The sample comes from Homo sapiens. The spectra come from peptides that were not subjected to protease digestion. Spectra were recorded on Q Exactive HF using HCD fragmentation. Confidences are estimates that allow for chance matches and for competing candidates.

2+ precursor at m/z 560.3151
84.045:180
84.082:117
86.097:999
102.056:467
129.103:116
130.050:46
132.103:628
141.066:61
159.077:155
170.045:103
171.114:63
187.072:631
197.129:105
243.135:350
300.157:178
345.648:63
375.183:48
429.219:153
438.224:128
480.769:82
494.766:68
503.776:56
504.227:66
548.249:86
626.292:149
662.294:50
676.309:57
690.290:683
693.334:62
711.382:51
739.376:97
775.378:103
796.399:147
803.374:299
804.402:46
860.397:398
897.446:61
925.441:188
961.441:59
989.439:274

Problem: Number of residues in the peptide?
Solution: 9 amino acid residues.

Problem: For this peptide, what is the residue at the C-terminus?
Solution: L/I (leucine or isoleucine).

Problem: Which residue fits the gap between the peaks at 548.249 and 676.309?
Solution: That is a gap of 128.060, so it matches glutamine (Q) (residue mass 128.059).

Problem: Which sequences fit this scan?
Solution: REFDQKALL
Confidence: 0.98

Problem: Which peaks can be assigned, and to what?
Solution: 84.045 immonium E-H2O | 84.082 immonium K-NH3 | 86.097 immonium L/I | 102.056 immonium E | 132.103 y1 | 429.219 b7-H2O++ | 438.224 b7++ | 494.766 b8++ | 548.249 b4 | 676.309 b5 | 804.402 b6

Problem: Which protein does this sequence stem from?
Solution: Guanine nucleotide-binding protein subunit alpha-12 (GNA12, Q03113), residues 83 to 91.

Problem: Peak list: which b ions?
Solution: b4, b5, b6, b7 and b8.

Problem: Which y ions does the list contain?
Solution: y1.